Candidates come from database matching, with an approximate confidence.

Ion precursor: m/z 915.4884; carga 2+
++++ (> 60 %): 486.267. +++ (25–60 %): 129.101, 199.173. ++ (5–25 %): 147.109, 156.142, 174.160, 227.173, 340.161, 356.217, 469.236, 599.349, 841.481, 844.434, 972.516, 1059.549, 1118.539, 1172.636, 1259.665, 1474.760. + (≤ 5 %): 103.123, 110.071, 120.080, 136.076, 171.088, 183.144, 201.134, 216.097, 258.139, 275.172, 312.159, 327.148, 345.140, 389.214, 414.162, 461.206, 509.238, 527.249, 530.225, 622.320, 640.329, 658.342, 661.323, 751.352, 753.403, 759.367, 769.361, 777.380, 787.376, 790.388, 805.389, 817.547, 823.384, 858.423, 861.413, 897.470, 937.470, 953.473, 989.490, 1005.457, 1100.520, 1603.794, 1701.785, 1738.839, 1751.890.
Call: LIESQSLSMEIIPNQK (near certain, 99%)
Chemical formula: C79H136N20O27S
Mass error: +1.0 ppm
Share of listed intensity explained: 62%
Bond coverage: 12 of 15
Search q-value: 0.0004
Matched peaks: 129.101 [y1-18], 216.097 [int SQ], 227.173 [b2], 275.172 [y2], 340.161 [int PNQ], 345.140 [int ESQ], 356.217 [b3], 389.214 [y3], 461.206 [int LSME], 469.236 [y4-17], 486.267 [y4], 599.349 [y5], 640.329 [b6-18], 658.342 [b6], 753.403 [b7-18], 841.481 [y7], 972.516 [y8], 989.490 [b9], 1059.549 [y9], 1100.520 [b10-18], 1118.539 [b10], 1172.636 [y10], 1259.665 [y11], 1474.760 [y13], 1603.794 [y14]

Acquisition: The protease used was trypsin.